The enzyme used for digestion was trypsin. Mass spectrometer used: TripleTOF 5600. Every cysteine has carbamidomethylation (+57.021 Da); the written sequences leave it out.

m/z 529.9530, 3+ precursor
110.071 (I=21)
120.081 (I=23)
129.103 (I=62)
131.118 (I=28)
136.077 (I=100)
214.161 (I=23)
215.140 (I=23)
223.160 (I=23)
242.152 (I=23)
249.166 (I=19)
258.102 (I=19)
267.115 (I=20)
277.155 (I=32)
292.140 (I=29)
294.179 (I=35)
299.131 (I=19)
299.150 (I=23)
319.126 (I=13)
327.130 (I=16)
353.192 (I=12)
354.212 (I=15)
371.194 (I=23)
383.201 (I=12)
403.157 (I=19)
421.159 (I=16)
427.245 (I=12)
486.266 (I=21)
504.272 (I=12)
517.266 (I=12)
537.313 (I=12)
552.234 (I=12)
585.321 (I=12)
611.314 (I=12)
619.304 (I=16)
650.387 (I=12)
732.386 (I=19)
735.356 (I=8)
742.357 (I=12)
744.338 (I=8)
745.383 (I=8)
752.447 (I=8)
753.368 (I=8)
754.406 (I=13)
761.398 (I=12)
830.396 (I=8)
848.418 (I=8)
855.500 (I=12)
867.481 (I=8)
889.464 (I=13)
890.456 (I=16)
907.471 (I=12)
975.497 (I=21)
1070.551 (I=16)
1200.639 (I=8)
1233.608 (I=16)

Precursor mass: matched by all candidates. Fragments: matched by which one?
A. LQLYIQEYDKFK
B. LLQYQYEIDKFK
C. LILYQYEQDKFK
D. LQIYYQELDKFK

D = LQIYYQELDKFK. Counting the matched b and y ions gives 5 for A, 5 for B, 2 for C and 7 for D.

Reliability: confident, 99%
Assignments: 120.081 is imm. F | 129.103 is y1-H2O | 136.077 is imm. Y | 242.152 is b2 | 277.155 is y2-NH3 | 294.179 is y2 | 371.194 is internal QEL | 537.313 is y4 | 650.387 is y5 | 889.464 is y7-H2O | 890.456 is y7-NH3 | 907.471 is y7 | 1070.551 is y8 | 1233.608 is y9